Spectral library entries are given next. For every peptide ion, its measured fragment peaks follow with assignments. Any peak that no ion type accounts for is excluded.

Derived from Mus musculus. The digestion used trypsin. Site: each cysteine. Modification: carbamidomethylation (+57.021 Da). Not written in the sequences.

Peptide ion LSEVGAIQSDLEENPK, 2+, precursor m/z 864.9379
[
1728.860 : 100 precursor
1399.703 : 31 y13
1300.635 : 6 y12
1243.609 : 4 y11
1172.568 : 7 y10
1059.484 : 31 y9
1042.461 : 5 y9-NH3
931.435 : 17 y8
885.456 : 4 b9
855.927 : 4 precursor-H2O++
808.385 : 5 y15++
780.417 : 3 b8-H2O
755.873 : 3 y14-H2O++
729.378 : 6 y6
670.372 : 3 b7
642.381 : 3 a7
557.288 : 13 b6
539.283 : 6 b6-H2O
529.296 : 4 a6
486.257 : 20 b5
429.226 : 5 b4
341.218 : 5 internal VGAI
330.161 : 4 b3
244.162 : 4 y2
]
Certainty: 99%